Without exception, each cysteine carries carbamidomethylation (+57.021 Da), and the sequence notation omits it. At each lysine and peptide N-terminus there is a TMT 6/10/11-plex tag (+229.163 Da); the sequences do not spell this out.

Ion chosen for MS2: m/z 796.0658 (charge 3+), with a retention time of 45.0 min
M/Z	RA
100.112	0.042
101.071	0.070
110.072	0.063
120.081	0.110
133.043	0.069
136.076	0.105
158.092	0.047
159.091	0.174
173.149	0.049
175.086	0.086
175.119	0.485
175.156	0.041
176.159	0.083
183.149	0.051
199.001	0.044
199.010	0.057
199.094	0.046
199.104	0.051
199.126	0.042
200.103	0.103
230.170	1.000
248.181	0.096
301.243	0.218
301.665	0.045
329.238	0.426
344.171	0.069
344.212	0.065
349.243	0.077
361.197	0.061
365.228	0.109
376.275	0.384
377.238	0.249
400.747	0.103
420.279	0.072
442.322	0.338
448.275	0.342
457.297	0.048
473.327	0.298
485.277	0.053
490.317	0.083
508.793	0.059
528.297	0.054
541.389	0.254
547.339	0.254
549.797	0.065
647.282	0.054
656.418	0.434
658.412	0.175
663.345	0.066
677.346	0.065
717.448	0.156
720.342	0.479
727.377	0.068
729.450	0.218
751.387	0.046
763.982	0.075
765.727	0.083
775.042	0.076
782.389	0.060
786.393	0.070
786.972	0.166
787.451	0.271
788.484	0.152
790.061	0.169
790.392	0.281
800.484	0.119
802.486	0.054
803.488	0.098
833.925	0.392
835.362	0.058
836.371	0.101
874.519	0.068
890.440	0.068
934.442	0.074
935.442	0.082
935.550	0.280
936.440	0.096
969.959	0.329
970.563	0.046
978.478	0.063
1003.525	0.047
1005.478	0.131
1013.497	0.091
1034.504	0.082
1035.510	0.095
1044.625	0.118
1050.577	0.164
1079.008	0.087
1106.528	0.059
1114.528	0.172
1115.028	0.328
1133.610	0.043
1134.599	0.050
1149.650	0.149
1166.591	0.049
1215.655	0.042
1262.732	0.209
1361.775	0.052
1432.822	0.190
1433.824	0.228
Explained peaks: none
Possible peptides: not identified
Precursor neutral mass: 2385.176 Da

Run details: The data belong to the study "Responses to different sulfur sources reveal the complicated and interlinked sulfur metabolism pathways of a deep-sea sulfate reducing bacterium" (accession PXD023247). Organism(s): Oceanidesulfovibrio marinus. Proteins were subjected to digestion with trypsin. Fragmentation by HCD; spectra measured on Q Exactive Plus.